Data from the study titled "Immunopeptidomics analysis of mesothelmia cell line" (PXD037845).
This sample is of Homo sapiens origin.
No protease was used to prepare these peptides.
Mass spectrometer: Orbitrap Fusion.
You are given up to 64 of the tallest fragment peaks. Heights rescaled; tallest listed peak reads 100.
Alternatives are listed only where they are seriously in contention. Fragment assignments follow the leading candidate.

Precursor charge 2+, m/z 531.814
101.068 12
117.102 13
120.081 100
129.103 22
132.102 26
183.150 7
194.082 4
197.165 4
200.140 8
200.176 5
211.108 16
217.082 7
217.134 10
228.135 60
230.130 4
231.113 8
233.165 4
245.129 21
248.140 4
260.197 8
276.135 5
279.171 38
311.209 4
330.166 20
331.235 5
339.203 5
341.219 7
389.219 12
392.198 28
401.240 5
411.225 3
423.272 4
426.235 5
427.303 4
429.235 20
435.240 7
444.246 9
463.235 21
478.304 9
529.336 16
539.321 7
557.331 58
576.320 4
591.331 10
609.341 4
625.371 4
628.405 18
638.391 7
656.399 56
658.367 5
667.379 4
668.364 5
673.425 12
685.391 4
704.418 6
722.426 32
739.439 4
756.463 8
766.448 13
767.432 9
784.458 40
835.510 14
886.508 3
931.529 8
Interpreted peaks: [(120.081, "F immonium"), (132.102, "y1"), (200.176, "a2"), (217.082, "internal-TD"), (248.140, "internal-QF-CO"), (276.135, "internal-QF"), (279.171, "y2"), (311.209, "b3-H2O"), (330.166, "internal-TDL"), (389.219, "y3-H2O"), (426.235, "b4-H2O"), (429.235, "internal-VTDL"), (444.246, "b4"), (529.336, "a5"), (539.321, "b5-H2O"), (557.331, "b5"), (628.405, "a6"), (638.391, "b6-H2O"), (656.399, "b6"), (756.463, "a7"), (766.448, "b7-H2O"), (767.432, "b7-NH3"), (784.458, "b7"), (931.529, "b8")]
Best candidate: KVTDLVQFL (leaning) or KVSELVQFL (doubtful)
More than one peptide fits the precursor and some of the fragments.
Further peaks fit a co-eluting peptide: VQIPFFAKL, 2+, precursor 531.82. Ions: b2 228.135, y2 260.197, y3 331.235, b3 341.219, y4 478.304, y5 625.371, y6 722.426, y7 835.510